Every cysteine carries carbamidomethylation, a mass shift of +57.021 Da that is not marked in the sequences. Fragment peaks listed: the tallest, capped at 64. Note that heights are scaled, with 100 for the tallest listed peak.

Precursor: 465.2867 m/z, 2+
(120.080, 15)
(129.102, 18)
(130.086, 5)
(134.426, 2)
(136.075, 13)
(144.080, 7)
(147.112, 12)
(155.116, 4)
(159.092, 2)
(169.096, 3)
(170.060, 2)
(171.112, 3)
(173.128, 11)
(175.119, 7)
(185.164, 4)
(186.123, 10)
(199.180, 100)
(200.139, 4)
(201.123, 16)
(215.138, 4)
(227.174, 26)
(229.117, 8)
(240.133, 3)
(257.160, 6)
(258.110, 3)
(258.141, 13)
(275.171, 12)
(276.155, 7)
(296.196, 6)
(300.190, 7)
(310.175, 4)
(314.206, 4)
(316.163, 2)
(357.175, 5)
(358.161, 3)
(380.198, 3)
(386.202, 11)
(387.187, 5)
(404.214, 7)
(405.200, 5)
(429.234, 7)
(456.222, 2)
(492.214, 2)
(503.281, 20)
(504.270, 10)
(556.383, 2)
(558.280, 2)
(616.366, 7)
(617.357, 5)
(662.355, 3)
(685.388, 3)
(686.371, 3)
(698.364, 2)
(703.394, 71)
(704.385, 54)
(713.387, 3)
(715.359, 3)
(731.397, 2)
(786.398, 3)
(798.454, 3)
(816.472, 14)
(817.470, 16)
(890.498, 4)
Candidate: LLSIVEQK, probability 0.99
Modifications: none; Bond coverage: 7 of 7; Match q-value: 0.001; From protein: ASD2 domain-containing protein (B0353.1, A8WFH0); Protein's organism: Caenorhabditis elegans; Measured neutral mass: 928.559 Da; Stretches of unproven order: none
Peak annotations:
m/z 147.112: y1
m/z 275.171: y2
m/z 404.214: y3
m/z 503.281: y4
m/z 616.366: y5
m/z 703.394: y6
m/z 816.472: y7
m/z 227.174: b2
m/z 314.206: b3
m/z 129.102: y1-H2O
m/z 130.086: y1-NH3
m/z 257.160: y2-H2O
m/z 258.141: y2-NH3
m/z 386.202: y3-H2O
m/z 387.187: y3-NH3
m/z 685.388: y6-H2O
m/z 686.371: y6-NH3
m/z 296.196: b3-H2O
m/z 199.180: a2
m/z 173.128: int(LS-CO)
m/z 201.123: int(LS)
m/z 229.117: int(VE)
m/z 258.110: int(EQ)
m/z 300.190: int(SIV)
m/z 357.175: int(VEQ)
m/z 429.234: int(SIVE)

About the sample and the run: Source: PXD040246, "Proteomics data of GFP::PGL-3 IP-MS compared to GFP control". Source organism: Caenorhabditis elegans. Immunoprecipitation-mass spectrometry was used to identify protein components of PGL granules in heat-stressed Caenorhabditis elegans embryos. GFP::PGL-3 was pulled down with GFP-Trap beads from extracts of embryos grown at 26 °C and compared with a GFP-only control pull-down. The protease here was trypsin. Instrument = Orbitrap Exploris 480; fragmentation = HCD.